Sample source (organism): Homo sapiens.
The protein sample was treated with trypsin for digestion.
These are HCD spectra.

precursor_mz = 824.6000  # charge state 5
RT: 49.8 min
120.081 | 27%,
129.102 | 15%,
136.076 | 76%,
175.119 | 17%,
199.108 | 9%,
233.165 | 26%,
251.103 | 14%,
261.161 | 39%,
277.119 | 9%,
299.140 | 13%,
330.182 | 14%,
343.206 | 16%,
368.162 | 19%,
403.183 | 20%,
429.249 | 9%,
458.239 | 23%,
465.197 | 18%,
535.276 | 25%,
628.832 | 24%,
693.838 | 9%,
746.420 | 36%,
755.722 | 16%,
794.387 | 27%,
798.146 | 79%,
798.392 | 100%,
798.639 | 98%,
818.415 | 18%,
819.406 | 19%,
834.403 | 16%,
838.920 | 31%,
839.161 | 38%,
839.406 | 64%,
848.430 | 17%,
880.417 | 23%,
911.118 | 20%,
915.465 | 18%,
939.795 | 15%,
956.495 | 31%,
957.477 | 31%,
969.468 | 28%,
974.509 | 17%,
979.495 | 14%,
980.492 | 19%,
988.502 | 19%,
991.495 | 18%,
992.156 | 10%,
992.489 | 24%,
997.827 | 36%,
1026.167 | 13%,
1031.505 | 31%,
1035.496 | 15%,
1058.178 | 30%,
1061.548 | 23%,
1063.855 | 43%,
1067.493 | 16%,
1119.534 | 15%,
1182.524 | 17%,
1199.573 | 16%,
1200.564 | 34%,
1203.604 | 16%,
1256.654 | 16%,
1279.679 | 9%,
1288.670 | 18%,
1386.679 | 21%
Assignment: SSLDLSYYPTSSSTSFMSSSSSSSSWLTRRAIRPENR via the M+1 peak 60%
Measured neutral mass: 4117.964 Da (M+1 peak)
Assigned peaks:
mz,ion
136.076,imm(Y)
1063.855,y29+++
997.827,y27+++
1031.505,y28+++
120.081,imm(F)
403.183,b4
175.119,y1
939.795,y25+++